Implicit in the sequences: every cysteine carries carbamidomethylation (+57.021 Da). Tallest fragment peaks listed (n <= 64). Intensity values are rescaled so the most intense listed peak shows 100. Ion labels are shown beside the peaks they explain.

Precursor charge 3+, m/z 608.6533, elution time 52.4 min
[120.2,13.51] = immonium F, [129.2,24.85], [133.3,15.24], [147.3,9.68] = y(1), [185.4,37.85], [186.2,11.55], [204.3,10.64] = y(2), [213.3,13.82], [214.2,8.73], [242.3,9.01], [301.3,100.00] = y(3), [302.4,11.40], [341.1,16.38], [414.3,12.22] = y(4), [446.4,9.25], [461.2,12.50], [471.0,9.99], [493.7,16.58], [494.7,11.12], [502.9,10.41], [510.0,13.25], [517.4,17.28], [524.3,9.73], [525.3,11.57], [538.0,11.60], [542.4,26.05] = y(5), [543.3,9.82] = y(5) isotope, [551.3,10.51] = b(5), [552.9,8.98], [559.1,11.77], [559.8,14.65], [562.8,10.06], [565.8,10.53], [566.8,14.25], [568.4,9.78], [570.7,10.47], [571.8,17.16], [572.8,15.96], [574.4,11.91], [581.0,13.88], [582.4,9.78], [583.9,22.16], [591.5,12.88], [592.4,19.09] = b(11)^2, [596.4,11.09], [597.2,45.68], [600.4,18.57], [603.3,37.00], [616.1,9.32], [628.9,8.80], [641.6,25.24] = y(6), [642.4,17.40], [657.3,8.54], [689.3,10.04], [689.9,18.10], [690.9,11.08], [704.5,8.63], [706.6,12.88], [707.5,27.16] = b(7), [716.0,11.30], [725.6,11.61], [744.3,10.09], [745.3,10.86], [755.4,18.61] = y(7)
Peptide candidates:
1. KFFAGGVCTTNVQIPGK (confidence 99%)
Modifications: only the fixed ones
Formula: C82H130N22O23S
Monoisotopic mass: 1822.9400 Da
Mass error: -1.1 ppm
Bonds covered: 9 of 16
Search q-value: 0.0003
Source protein: Retinol dehydrogenase 12 (Rdh12, Q8BYK4)
Stretches of unproven order: K1-G5, G6-V7, C8-T10

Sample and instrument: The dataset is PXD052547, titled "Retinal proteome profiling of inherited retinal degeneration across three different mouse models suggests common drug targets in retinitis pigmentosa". Source species: Mus musculus. The sample: material: retina; genotype: RhoP23H/WT heterozygous; health: retinitis pigmentosa model (autosomal dominant). Digestion protease: trypsin. Instrument = Orbitrap Fusion Lumos; fragmentation = HCD. The fragment scans are low resolution (about ±0.5 m/z).